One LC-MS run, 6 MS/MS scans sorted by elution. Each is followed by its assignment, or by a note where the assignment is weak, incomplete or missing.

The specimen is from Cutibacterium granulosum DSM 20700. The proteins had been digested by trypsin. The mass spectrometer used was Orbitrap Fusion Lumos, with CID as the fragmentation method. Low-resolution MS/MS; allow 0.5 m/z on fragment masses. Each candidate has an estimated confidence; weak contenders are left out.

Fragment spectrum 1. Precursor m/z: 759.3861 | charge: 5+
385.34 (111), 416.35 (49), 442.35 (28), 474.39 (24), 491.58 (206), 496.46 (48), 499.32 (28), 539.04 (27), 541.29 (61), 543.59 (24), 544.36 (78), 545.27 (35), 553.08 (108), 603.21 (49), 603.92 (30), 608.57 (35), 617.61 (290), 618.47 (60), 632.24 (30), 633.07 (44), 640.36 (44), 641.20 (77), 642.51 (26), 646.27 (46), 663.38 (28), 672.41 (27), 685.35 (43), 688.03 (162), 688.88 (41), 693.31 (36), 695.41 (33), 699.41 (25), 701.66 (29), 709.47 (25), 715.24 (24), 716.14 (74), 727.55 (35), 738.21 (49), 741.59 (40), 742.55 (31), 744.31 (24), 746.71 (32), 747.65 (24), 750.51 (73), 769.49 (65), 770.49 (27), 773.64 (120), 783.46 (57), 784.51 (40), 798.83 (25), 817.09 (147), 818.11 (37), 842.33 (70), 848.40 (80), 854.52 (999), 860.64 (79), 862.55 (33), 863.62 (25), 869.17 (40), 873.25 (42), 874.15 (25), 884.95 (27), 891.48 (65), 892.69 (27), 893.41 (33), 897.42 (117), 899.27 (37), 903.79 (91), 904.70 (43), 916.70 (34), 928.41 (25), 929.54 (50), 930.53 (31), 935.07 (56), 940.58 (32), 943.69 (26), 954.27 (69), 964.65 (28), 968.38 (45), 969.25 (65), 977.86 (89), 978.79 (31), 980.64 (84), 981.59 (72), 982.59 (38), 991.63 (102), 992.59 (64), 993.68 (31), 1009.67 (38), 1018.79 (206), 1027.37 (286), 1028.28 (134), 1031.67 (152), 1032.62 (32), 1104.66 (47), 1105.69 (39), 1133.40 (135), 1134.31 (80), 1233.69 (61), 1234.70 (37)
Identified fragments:
- y3 +IKR, 416.35
- y14^2, 773.64
- y17^2 +SSS, 903.79
- y24^3, 854.52
- y25^3 +E, 897.42
- y27^3 +EI, 977.86
- b4, 442.35
- b5 +V, 541.29
- b6 +T, 642.51
- b7 +G, 699.41
- b8 +Y, 862.55
- b9 +E, 991.63
- b10 +I, 1104.66
- b10^2, 553.08
- b11 +E, 1233.69
- b11^2, 617.61
- b9 iso1, 992.59
- b10 iso1, 1105.69
- b11 iso1, 1234.70
Putative peptide: KLAEVTGYEIEPADDLIESSSDN(deam)GAYITVHSAIKR (confidence 0.75) or anything else (confidence 0.25)
Precursor neutral mass: 3791.894 Da

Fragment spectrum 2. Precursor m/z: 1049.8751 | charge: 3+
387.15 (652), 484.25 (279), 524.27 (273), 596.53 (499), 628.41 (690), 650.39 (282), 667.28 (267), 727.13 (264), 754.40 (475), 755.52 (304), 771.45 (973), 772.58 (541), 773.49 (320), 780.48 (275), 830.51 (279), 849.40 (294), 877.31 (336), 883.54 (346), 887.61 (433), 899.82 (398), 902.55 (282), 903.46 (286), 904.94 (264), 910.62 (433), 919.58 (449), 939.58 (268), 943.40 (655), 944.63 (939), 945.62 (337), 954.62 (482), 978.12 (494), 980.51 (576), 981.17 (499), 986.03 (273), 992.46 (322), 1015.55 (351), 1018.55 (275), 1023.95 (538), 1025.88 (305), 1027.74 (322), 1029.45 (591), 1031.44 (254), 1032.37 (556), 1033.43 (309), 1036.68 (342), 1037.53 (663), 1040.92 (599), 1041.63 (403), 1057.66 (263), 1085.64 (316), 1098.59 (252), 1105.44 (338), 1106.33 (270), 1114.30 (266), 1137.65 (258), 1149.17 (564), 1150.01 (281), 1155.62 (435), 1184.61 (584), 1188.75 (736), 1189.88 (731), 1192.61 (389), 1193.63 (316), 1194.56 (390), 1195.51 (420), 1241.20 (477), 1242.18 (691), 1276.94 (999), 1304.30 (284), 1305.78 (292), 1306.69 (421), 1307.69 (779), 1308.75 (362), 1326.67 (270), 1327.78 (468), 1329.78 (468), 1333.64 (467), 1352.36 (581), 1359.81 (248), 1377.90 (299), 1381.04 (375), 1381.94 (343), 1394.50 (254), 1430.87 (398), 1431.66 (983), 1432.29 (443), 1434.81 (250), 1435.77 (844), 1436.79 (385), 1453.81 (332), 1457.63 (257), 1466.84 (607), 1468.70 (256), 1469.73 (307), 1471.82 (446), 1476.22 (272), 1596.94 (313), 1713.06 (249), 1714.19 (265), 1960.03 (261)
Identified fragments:
- y3 +PDR, 387.15
- y4 +H, 524.27
- y6 +ET, 754.40
- y8 +FQ, 1029.45
- y9 +Y, 1192.61
- y10 +N(deam), 1307.69
- y12 +GA, 1435.77
- y17, 1960.03
- y17^2, 980.51
- y19^2 +HI, 1105.44
- y20^2 +S, 1149.17
- y21^2 +A, 1184.61
- y22^2 +I, 1241.20
- y23^2 +A, 1276.94
- y24^2 +L, 1333.64
- y26^2 +PV, 1431.66
- y27^2 +A, 1466.84
- b6, 596.53
- b7 +A, 667.28
- b8 +I, 780.48
- b12, 1188.75
- b15 +PSV, 1471.82
- b17 +QI, 1713.06
- b7-NH3, 650.39
- b11-H2O, 1057.66
- y9 iso1, 1193.63
- y10 iso1, 1308.75
- y12 iso1, 1436.79
- b17 iso1, 1714.19
Putative peptide: SQAPVLAIASHIPSVQIGAN(deam)YFQETHPDR (confidence 0.50) or SQAPVLAIASHIPSVQIGANYFQ(deam)ETHPDR (confidence 0.20) or SQAPVLAIASHIPSVQ(deam)IGANYFQETHPDR (confidence 0.20)
Too few site-determining ions to place the modification firmly.
Precursor neutral mass: 3146.603 Da

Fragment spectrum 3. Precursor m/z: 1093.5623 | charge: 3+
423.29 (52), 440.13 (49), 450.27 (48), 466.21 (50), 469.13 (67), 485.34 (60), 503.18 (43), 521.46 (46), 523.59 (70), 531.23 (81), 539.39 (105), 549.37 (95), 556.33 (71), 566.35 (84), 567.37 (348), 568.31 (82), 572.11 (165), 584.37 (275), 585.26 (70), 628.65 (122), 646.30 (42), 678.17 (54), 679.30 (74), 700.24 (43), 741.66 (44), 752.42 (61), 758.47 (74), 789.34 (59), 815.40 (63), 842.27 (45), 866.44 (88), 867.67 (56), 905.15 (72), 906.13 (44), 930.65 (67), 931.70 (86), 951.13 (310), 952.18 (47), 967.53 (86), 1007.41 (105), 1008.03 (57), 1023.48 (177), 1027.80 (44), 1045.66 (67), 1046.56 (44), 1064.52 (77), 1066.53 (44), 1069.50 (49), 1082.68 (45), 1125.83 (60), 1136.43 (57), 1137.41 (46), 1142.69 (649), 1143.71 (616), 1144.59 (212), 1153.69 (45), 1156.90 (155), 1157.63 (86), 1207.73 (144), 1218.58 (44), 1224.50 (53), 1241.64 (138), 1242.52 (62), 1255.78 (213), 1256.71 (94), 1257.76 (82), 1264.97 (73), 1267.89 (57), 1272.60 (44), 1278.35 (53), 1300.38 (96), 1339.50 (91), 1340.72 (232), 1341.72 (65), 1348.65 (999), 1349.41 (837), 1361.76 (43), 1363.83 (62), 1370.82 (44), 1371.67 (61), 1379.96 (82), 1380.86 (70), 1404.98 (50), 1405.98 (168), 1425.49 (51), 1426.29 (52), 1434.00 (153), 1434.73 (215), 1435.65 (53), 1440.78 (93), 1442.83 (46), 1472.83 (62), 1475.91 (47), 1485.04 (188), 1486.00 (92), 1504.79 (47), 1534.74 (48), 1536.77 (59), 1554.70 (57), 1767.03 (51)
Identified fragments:
- y5, 531.23
- y7 +HF, 815.40
- y8 +D, 930.65
- y9 +N(deam), 1045.66
- y10 +P, 1142.69
- y10^2, 572.11
- y11 +I, 1255.78
- y12 +D, 1370.82
- y19^2, 1007.41
- y22^2 +N(deam)AL, 1156.90
- y26^2, 1348.65
- y28^2 +GN, 1434.00
- b6, 584.37
- b9 +PAN, 866.44
- b10 +T, 967.53
- b11 +N(deam), 1082.68
- b12 +A, 1153.69
- b14 +LI, 1379.96
- y26-H2O^2, 1339.50
- b6-H2O, 566.35
- b6-NH3, 567.37
- b14-H2O, 1361.76
- b6-NH3 iso1, 568.31
- b6 iso1, 585.26
- y9 iso1, 1046.56
- y11 iso1, 1256.71
- b14 iso1, 1380.86
Putative peptide: VLVTGNPANTN(deam)ALIAATNATDIPN(deam)DHFAALTR (confidence 0.60) or VLVTGNPANTNALIAATN(deam)ATDIPN(deam)DHFAALTR (confidence 0.15) or VLVTGNPAN(deam)TNALIAATNATDIPN(deam)DHFAALTR (confidence 0.05) or anything else (confidence 0.20)
Too few site-determining ions to place the modification firmly.
Precursor neutral mass: 3277.665 Da

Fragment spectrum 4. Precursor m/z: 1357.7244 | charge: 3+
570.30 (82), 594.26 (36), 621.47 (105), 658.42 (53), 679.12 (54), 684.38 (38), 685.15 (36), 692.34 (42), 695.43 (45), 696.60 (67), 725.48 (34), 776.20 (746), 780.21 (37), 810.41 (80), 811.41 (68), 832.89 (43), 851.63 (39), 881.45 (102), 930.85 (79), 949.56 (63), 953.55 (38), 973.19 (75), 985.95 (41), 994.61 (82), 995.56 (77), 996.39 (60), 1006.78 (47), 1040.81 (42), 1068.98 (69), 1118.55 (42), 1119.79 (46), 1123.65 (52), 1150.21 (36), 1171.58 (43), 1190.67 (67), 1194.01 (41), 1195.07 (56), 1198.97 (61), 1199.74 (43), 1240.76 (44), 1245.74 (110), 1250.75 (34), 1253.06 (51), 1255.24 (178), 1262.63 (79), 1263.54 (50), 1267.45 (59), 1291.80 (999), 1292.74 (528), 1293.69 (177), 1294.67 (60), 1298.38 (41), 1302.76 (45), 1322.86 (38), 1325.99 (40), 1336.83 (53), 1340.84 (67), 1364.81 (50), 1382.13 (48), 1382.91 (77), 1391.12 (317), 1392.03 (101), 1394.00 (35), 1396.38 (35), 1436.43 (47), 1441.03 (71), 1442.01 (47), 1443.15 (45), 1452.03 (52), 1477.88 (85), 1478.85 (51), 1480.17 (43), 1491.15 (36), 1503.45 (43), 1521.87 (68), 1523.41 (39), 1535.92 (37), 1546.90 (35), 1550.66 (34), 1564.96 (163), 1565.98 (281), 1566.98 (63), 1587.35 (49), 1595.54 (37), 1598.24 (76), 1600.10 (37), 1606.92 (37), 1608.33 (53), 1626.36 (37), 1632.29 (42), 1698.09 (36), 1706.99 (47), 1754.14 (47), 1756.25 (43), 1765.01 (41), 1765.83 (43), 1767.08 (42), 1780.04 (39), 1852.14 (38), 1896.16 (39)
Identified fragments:
- y6, 695.43
- y7 +N(deam), 810.41
- y8 +A, 881.45
- y9 +L, 994.61
- y12 +PSI, 1291.80
- y14 +SV, 1477.88
- y15 +S, 1564.96
- y17 +SI, 1765.01
- b9, 949.56
- b10 +G, 1006.78
- b11 +L, 1119.79
- b14 +YAS, 1441.03
- b27^2, 1391.12
- y5-NH3, 621.47
- y15-H2O, 1546.90
- y12 iso1, 1292.74
- b14 iso1, 1442.01
- y14 iso1, 1478.85
- y17 iso1, 1765.83
Putative peptide: LRPPFPAVAGLYASPTVINNVESISSVPSILAN(deam)GAAWYK (confidence 0.85) or anything else (confidence 0.15)
Mass error: -0.1 ppm
Intensity explained: 36%
Species: Cutibacterium granulosum
Precursor neutral mass: 4070.151 Da
Order not shown by the fragments: L1-A9, Y12-S14, P15-E22, S23-I24, S26-V27, P28-I30, G34-K39

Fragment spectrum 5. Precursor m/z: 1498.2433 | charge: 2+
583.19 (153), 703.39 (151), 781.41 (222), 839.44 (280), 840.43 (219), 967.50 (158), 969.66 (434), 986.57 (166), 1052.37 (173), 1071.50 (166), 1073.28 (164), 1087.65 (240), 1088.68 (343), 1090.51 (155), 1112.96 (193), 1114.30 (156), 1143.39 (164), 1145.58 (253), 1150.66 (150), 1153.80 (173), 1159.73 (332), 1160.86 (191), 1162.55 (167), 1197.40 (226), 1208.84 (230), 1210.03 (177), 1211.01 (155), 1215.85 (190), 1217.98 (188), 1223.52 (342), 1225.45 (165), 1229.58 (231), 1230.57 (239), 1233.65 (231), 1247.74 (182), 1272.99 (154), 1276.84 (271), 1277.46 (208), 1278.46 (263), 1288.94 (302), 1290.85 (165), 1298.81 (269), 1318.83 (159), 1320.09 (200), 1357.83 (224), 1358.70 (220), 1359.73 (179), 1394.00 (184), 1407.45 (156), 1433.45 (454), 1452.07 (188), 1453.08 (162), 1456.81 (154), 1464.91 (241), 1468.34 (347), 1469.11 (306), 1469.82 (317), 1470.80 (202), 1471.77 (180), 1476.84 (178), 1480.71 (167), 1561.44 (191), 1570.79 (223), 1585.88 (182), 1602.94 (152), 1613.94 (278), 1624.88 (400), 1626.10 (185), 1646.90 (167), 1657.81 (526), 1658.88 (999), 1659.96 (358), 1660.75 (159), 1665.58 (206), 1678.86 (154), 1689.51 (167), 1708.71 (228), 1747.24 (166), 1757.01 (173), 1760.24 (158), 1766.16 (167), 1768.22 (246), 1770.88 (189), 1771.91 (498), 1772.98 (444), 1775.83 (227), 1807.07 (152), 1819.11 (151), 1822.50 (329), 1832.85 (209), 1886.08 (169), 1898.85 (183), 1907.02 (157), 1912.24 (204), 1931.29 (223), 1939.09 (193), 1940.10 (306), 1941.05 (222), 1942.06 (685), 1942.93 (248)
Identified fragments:
- y9, 1088.68
- y10 +A, 1159.73
- y11 +A, 1230.57
- y12 +Q, 1358.70
- y15 +GDQ, 1658.88
- y16 +L, 1771.91
- y18 +GI, 1942.06
- y24^2, 1276.84
- y27^2 +SLL, 1433.45
- b14, 1394.00
- y13-NH3, 1469.82
- b13-H2O, 1318.83
- b18-NH3, 1819.11
- y10 iso1, 1160.86
- y12 iso1, 1359.73
- y13-NH3 iso1, 1470.80
- y15 iso1, 1659.96
- y16 iso1, 1772.98
- y18 iso1, 1942.93
Putative peptide: ESLLIDTPIAGILGDQQAATFGQ(deam)AC(cam)FEK via the M+1 peak (confidence 0.70) or ESLLIDTPIAGILGDQ(deam)QAATFGQAC(cam)FEK via the M+1 peak (confidence 0.20)
Precursor neutral mass: 2994.472 Da (M+1 peak)

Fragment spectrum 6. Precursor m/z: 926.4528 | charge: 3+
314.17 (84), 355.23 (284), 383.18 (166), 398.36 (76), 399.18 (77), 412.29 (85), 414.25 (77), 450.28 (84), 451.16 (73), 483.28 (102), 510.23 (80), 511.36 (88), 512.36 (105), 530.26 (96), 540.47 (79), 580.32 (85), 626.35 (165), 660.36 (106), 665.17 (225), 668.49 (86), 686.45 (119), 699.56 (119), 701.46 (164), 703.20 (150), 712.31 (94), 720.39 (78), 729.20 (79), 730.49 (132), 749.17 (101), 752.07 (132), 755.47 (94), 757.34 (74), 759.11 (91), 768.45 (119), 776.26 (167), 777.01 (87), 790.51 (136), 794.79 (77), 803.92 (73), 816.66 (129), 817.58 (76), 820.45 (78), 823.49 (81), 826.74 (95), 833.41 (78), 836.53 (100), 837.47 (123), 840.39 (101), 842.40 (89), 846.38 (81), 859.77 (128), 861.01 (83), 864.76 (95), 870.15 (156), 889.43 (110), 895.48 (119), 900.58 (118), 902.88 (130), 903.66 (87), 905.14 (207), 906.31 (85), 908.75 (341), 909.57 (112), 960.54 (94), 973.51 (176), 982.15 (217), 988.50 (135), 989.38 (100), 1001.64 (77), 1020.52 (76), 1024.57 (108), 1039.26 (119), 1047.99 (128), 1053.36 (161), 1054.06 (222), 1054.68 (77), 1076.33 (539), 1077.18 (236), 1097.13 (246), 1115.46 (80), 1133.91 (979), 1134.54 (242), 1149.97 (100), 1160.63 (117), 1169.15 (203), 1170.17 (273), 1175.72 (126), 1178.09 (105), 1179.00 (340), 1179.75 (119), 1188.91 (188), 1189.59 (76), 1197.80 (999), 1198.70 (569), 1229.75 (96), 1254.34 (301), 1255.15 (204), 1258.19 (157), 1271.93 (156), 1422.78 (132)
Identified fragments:
- y4, 450.28
- y6 +HV, 686.45
- y9 +NST, 988.50
- y13, 1422.78
- y14^2 +I, 768.45
- y19^2, 1047.99
- y20^2 +G, 1076.33
- y21^2 +N(deam), 1133.91
- y23^2 +GA, 1197.80
- y24^2 +I, 1254.34
- b4, 383.18
- b6 +GA, 511.36
- b7 +N(deam), 626.35
- b18^2, 895.48
- b22^2, 1115.46
- y9 iso1, 989.38
Putative peptide: LGVIGAN(deam)GMIEADIYGN(deam)VNSTHVMGSR (confidence 0.55) or LGVIGAN(deam)GMIEADIYGNVNSTHVMGSR via the M+1 peak (confidence 0.15) or LGVIGAN(deam)GMIEADIYGNVN(deam)STHVMGSR (confidence 0.10) or LGVIGANGMIEADIYGN(deam)VNSTHVMGSR via the M+1 peak (confidence 0.10)
Precursor neutral mass: 2776.337 Da